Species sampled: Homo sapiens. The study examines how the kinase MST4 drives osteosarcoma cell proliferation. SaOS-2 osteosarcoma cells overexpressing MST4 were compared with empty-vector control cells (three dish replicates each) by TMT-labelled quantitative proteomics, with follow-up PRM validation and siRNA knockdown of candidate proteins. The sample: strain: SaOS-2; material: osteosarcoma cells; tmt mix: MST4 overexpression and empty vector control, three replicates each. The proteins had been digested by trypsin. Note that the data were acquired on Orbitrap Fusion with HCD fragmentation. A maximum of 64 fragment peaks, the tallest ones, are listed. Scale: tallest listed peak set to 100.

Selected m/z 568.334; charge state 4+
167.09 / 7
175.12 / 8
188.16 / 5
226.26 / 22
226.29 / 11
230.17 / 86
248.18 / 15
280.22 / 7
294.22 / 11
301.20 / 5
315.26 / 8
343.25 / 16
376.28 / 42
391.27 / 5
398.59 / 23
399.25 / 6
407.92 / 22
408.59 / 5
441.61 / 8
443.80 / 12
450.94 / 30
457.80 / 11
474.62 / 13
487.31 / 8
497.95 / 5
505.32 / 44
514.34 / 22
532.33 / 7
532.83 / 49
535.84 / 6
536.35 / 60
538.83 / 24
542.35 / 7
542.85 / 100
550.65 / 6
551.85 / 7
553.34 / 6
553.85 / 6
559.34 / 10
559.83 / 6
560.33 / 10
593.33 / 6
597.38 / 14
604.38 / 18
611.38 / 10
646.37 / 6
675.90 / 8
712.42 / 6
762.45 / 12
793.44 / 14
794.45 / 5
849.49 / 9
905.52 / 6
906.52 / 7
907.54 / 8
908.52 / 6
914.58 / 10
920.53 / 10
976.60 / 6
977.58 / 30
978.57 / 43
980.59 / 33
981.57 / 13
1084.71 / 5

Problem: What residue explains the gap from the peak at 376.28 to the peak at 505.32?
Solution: Delta = 129.04; match: glutamate (E) (residue mass 129.04).

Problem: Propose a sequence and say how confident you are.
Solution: (tmt)-K(tmt)PMVLGHEASGTVEK(tmt) [0.99]

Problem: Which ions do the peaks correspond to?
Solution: 376.28 y1; 505.32 y2; 604.38 y3; 762.45 y5; 849.49 y6; 920.53 y7; 294.22 b1²⁺; 914.58 b4; 457.80 b4²⁺; 514.34 b5²⁺; 1084.71 b6; 542.85 b6²⁺; 611.38 b7²⁺; 407.92 b7³⁺; 675.90 b8²⁺; 450.94 b8³⁺; 474.62 b9³⁺; 487.31 y2-H2O; 399.25 b3-H2O²⁺; 230.17 tag ion

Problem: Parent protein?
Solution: Sorbitol dehydrogenase (SORD, Q00796), residues 64 to 78.

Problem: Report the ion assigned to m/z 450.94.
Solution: m/z 450.94 is assigned as b8³⁺, that is, the first 8 residues (KPMVLGHE), charge 3+.